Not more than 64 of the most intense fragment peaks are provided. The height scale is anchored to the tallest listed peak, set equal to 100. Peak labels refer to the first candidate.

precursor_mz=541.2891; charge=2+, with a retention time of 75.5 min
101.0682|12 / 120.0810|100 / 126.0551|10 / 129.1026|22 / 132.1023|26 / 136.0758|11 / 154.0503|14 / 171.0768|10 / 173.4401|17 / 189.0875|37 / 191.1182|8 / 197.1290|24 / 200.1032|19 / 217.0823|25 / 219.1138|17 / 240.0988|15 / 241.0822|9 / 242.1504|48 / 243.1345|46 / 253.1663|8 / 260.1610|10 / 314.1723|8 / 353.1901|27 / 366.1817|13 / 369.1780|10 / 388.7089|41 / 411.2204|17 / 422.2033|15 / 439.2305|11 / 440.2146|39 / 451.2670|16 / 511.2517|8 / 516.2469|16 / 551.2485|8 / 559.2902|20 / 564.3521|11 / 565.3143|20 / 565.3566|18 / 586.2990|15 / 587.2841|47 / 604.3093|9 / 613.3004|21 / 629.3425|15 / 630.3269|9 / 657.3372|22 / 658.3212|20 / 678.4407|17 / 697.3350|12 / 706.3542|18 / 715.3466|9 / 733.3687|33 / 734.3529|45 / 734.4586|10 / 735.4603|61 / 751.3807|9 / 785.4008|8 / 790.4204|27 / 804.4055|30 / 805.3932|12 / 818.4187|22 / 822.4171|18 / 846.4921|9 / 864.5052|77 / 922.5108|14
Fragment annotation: 132.1023 = y1, 260.1610 = y2, 604.3093 = b5, 751.3807 = b6, 822.4171 = b7, 242.1504 = y2-18, 243.1345 = y2-17, 314.1723 = y3-17, 240.0988 = b2-18, 241.0822 = b2-17, 369.1780 = b3-17, 439.2305 = b4-18, 440.2146 = b4-17, 586.2990 = b5-18, 587.2841 = b5-17, 733.3687 = b6-18, 734.3529 = b6-17, 804.4055 = b7-18, 805.3932 = b7-17, 366.1817 = internal-AFF, 120.0810 = F immonium
Match: QEKAFFAQL, 0.99
Mods: none
Chemical formula: C51H76N12O14
Mass error: +3.0 ppm
Share of listed intensity explained: 40%
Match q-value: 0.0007
Protein: Nuclear factor erythroid 2-related factor 2 (NFE2L2, Q16236)
Position in protein: 66-74
Organism: Homo sapiens

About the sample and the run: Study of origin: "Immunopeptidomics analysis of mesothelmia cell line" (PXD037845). Sample organism: Homo sapiens. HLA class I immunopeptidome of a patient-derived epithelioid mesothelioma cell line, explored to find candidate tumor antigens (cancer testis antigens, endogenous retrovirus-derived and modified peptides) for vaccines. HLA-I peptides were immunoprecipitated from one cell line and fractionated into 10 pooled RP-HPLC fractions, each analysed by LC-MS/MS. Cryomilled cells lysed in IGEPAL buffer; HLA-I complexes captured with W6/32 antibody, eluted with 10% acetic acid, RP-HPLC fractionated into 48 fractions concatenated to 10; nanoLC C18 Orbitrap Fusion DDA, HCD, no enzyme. No protease was added before measurement. Acquisition instrument: Orbitrap Fusion.